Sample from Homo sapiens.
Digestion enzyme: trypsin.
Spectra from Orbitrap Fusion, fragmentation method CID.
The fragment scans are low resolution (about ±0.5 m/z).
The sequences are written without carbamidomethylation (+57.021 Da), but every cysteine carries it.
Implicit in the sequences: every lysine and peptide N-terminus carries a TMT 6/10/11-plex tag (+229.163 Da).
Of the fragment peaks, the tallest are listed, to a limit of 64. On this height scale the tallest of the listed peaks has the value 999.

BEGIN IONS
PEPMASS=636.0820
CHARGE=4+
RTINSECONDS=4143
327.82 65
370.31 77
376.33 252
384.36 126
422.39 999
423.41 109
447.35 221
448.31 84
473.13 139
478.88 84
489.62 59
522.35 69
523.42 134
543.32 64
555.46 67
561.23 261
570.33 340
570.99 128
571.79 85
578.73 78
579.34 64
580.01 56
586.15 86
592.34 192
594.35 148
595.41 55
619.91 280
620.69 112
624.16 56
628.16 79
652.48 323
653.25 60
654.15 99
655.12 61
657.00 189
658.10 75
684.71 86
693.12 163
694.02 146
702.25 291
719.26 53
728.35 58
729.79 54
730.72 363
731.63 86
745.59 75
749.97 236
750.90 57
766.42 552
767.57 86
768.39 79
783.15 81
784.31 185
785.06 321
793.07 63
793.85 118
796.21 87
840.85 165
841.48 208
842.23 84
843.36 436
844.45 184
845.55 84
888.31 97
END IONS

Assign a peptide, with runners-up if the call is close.
GM[Oxidation]YGIENEVFLSLPCILNAR
How sure: near certain

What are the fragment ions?
- 422.39: y7^2
- 766.42: y13^2
- 843.36: y7
- 652.48: y11^2
- 702.25: y12^2
- 749.97: b11^2
- 844.45: y7 isotope
- 473.13: y4
- 654.15: b4
- 888.31: y15^2
- 478.88: y8^2
- 522.35: y9^2
- 728.35: y6-H2O

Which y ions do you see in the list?
y4, y7, y8, y9, y11, y12, y13 and y15.

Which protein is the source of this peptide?
L-lactate dehydrogenase B chain (LDHB, P07195), residues 280 to 299.

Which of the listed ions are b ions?
b4 and b11.